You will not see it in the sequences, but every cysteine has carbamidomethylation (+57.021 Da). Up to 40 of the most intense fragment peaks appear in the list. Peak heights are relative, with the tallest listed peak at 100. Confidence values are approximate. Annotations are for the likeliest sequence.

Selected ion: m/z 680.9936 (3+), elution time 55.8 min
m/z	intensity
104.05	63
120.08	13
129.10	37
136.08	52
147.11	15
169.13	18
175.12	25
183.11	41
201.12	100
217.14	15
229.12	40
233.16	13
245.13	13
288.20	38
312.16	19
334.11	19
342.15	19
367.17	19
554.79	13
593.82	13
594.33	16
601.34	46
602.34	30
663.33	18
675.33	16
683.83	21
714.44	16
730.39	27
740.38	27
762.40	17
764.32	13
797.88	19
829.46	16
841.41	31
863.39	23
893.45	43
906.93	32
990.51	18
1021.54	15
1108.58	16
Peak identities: y1+ at 175.12, y2+ at 288.20, y5+ at 602.34, y6+ at 730.39, y7+ at 893.45, y8+ at 1021.54, y9+ at 1108.58, y9++ at 554.79, y11++ at 683.83, y12++ at 740.38, y13++ at 797.88, y14++ at 841.41, y15++ at 906.93, b2+ at 229.12, b3-H2O+ at 342.15, a2+ at 201.12, int. MSD at 334.11, immonium M at 104.05, immonium Y at 136.08
Proposed sequence: EVMSDLEESKYQNAELR (strong, 90%)
PTMs: none
Mass error: +5.9 ppm
Intensity explained: 60%
Bonds covered: 12 of 16
Protein's organism: Homo sapiens

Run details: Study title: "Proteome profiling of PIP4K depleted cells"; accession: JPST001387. The specimen is from Homo sapiens. Experimental condition: strain: U2OS; material: cells. The peptides result from digestion with trypsin. The data come from Q Exactive.